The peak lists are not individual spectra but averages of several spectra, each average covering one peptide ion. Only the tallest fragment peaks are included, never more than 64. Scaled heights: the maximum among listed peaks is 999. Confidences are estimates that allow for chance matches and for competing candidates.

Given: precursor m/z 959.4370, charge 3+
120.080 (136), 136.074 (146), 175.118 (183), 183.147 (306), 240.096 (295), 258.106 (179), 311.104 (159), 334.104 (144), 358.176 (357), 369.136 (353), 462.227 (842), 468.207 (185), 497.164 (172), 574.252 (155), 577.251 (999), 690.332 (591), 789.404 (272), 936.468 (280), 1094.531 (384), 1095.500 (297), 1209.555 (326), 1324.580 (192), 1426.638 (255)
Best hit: EQEVYM(ox)GEIPLM(ox)TDNGTFVIN(deam)GTER
Estimated probability: 90%
Not ruled out: none close
PTMs: oxidation on M6, oxidation on M12 and deamidation on N21 | Source protein: DNA-directed RNA polymerase subunit beta (rpoB, P0A8V2) | Organism: Escherichia coli
Ions assigned:
120.080 136 F immonium
136.074 146 Y immonium
175.118 183 y1+
183.147 306 ?
240.096 295 b2-H2O+
258.106 179 b2+
311.104 159 internal-YM(ox)
334.104 144 internal-M(ox)GE
358.176 357 internal-PLM(ox)
369.136 353 b3-H2O+
462.227 842 y4+
468.207 185 b4-H2O+
497.164 172 internal-YM(ox)GE
574.252 155 internal-PLM(ox)TD
577.251 999 y5+
690.332 591 y6+
789.404 272 y7+
936.468 280 y8+
1094.531 384 y10+
1095.500 297 ?
1209.555 326 ?
1324.580 192 ?
1426.638 255 ?

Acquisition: Species sampled: Escherichia coli. Ion dissociation was performed by HCD.